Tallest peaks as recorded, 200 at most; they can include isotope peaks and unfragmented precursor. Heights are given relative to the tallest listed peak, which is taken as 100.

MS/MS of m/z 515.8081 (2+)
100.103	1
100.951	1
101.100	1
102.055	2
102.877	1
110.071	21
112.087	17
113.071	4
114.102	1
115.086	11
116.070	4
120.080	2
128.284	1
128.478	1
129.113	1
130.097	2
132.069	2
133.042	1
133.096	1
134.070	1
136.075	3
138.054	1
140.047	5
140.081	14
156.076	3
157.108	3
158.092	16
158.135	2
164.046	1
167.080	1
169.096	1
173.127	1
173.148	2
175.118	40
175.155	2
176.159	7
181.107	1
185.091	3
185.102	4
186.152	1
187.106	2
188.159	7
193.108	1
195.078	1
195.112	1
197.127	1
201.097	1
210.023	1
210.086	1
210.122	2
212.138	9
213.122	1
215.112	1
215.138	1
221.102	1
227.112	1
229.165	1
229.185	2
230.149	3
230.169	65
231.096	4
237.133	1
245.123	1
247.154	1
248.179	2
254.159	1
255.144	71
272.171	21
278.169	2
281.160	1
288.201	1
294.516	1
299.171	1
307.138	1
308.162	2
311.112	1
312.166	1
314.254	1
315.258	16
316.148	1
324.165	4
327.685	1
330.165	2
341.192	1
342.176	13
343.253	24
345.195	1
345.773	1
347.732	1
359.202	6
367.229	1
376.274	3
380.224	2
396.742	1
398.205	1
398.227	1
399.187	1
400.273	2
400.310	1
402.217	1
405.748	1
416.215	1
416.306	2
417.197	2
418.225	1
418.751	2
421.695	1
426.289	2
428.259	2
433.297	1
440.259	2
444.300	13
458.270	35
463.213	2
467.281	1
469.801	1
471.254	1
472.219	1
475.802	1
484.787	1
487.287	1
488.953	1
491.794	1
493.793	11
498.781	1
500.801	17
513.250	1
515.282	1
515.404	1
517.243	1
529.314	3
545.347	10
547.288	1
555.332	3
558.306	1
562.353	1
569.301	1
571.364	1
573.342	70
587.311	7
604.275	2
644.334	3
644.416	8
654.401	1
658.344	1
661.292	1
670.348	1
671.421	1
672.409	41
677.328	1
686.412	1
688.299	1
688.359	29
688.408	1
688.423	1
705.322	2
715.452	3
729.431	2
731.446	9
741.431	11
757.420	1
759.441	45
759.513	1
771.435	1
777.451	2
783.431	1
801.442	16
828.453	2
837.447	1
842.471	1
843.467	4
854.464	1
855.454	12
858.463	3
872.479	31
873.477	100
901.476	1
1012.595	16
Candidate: (+229.16)-LTEVSPR - 99%
Modifications: a TMT 6/10/11-plex tag on the N-terminus; Molecular formula: C42[13C]4H80N11[15N]O14; Bonds covered: 6 of 6; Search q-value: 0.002; From protein: Pre-mRNA-splicing factor CWC22 homolog (NEMVEDRAFT_v1g139133, A7SZG3); Location: 68-74
Assigned peaks:
102.06 imm(E)
112.09 imm(R-NH3)
129.11 imm(R)
157.11 y1-H2O
158.09 y1-NH3
167.08 internal-SP-H2O
169.10 internal-VS-H2O
175.12 y1
185.09 internal-SP
187.11 internal-VS
230.17 intact tag
231.10 internal-TE
254.16 y2-H2O
255.14 y2-NH3
272.17 y2
315.26 a1
316.15 internal-EVS
330.17 internal-TEV
341.19 y3-H2O
342.18 y3-NH3
343.25 b1
359.20 y3
416.31 a2
417.20 internal-TEVS
426.29 b2-H2O
440.26 y4-H2O
444.30 b2
458.27 y4
545.35 a3
555.33 b3-H2O
569.30 y5-H2O
573.34 b3
587.31 y5
644.42 a4
654.40 b4-H2O
670.35 y6-H2O
672.41 b4
688.36 y6
731.45 a5
741.43 b5-H2O
759.44 b5

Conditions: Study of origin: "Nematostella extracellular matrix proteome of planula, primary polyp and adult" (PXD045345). Organism: Nematostella vectensis. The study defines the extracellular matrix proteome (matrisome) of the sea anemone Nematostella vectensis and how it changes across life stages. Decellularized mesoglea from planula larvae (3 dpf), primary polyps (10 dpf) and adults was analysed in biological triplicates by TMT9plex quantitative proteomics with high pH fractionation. Conditions of this sample: material: decellularized mesoglea (extracellular matrix). Proteins were subjected to digestion with trypsin. Acquisition instrument: Q Exactive.